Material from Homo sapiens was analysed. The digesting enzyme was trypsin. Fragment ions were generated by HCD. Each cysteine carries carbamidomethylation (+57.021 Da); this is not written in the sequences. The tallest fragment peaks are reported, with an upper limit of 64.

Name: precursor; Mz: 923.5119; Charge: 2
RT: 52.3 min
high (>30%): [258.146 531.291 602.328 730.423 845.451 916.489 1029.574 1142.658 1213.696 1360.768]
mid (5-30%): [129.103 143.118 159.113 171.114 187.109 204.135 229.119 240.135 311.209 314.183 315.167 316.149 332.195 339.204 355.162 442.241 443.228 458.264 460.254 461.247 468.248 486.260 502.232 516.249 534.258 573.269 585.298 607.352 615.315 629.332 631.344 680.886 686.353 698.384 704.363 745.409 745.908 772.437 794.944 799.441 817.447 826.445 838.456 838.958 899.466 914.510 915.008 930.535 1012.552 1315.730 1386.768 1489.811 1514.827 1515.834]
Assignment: GLSVEFALLADKAAQQGK, 99%
Modified residues: none | Elemental formula: C82H136N22O26 | Monoisotopic mass: 1844.9996 Da | Bond coverage: 15 of 17 | Protein match: Sorting nexin-8 (SNX8, Q9Y5X2) | Protein positions: 290-307 | Neutral mass: 1845.009 Da | Order not fixed by the main ion series: G1-L2, G17-K18
Annotation:
mz,ion
916.489,y9
1029.574,y10
1142.658,y11
1213.696,y12
845.451,y8
1360.768,y13
730.423,y7
602.328,y6
531.291,y5
258.146,b3
339.204,b4-H2O
332.195,y3
1489.811,y14
240.135,b3-H2O
686.353,b7-H2O
838.958,y16++ 13C
204.135,y2
680.886,y13++
704.363,b7
838.456,y16++
817.447,b8
443.228,y4-NH3
460.254,y4
315.167,y3-NH3
799.441,b8-H2O
745.908,y14++ 13C
171.114,b2
745.409,y14++
468.248,b5-H2O
314.183,y3-H2O
143.118,a2
899.466,y9-NH3
187.109,y2-NH3
486.260,b5
794.944,y15++
129.103,y1-H2O
1012.552,y10-NH3
442.241,y4-H2O
1386.768,b14
615.315,b6-H2O
930.535,b9
458.264,a5
914.510,prec-H2O++
316.149,internal SVE
1515.834,b15 13C
585.298,y6-NH3
1315.730,b13
607.352,y12++
1514.827,b15
229.119,internal VE